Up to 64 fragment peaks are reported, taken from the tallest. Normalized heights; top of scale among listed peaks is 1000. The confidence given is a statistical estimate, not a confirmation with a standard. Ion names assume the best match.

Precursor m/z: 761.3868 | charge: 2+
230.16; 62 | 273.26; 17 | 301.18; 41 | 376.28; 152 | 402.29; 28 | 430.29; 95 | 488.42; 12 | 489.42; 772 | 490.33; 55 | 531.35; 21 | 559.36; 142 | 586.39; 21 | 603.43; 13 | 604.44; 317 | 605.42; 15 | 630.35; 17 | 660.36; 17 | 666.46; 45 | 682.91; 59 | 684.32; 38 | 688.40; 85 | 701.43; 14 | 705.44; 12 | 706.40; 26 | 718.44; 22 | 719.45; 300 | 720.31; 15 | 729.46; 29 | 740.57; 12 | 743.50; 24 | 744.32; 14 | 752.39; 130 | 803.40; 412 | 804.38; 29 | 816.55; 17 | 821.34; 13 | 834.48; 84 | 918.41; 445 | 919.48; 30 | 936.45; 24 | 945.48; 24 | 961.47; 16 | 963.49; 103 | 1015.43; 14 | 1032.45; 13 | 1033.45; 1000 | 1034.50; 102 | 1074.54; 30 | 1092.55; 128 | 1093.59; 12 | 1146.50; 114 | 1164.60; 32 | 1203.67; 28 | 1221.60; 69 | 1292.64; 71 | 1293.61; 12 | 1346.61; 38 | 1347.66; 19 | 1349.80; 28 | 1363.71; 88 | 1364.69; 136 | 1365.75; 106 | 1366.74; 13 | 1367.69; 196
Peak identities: [(376.28, "y1 +K(+229.16)"), (489.42, "y2 +I"), (604.44, "y3 +D"), (719.45, "y4 +D"), (834.48, "y5 +D"), (963.49, "y6 +E"), (1092.55, "y7 +E"), (1221.60, "y8 +E"), (301.18, "b1 +(+229.16)-A"), (430.29, "b2 +E"), (559.36, "b3 +E"), (688.40, "b4 +E"), (803.40, "b5 +D"), (918.41, "b6 +D"), (1033.45, "b7 +D"), (1146.50, "b8 +I"), (586.39, "y3-H2O"), (701.43, "y4-H2O"), (945.48, "y6-H2O"), (1074.54, "y7-H2O"), (1203.67, "y8-H2O"), (1015.43, "b7-H2O"), (273.26, "a1"), (402.29, "a2"), (531.35, "a3"), (752.39, "precursor-H2O++"), (490.33, "y2 isotope"), (605.42, "y3 isotope"), (720.31, "y4 isotope"), (804.38, "b5 isotope"), (919.48, "b6 isotope"), (1034.50, "b7 isotope"), (1093.59, "y7 isotope")]
Likeliest peptide: (+229.16)-AEEEDDDIK(+229.16) - toss-up, 50% or (+229.16)-AEEEDDDLK(+229.16) - toss-up, 50%
I/L variants: identical fragment masses.

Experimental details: Biological source: Homo sapiens. The sample: fraction: 2. The protein sample was treated with trypsin for digestion. Fragmentation by CID; spectra measured on Orbitrap Fusion Lumos. Fragment masses are of low resolution, good to about 0.5 m/z.